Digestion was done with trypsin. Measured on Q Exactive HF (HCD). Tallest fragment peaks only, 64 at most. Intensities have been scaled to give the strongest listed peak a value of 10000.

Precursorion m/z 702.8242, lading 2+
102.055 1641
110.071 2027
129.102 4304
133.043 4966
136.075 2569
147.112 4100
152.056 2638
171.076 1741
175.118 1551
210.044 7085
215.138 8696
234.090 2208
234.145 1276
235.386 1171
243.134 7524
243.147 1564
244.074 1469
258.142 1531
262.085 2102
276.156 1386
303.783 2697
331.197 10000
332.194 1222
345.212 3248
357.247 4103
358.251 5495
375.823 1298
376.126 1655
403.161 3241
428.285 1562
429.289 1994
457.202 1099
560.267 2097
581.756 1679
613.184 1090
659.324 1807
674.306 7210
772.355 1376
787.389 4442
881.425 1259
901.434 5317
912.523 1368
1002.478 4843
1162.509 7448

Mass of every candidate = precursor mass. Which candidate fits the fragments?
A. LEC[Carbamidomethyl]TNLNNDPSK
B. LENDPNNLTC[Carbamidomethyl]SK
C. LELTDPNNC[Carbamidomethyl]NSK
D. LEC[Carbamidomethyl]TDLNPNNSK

A: LEC[Carbamidomethyl]TNLNNDPSK. Matched b and y ion counts: 12 for A, 5 for B, 5 for C and 8 for D.

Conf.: near certain
Matched peaks:
147.112	y1
234.145	y2
331.197	y3
560.267	y5
674.306	y6
787.389	y7
901.434	y8
1002.478	y9
1162.509	y10
581.756	y10^2
243.134	b2
403.161	b3
129.102	y1-18
215.138	a2
234.090	int(C[Carbamidomethyl]T-28)
244.074	int(C[Carbamidomethyl]T-18)
262.085	int(C[Carbamidomethyl]T)
376.126	int(C[Carbamidomethyl]TN)
457.202	int(LNND)
102.055	immonium E
133.043	immonium C(cam)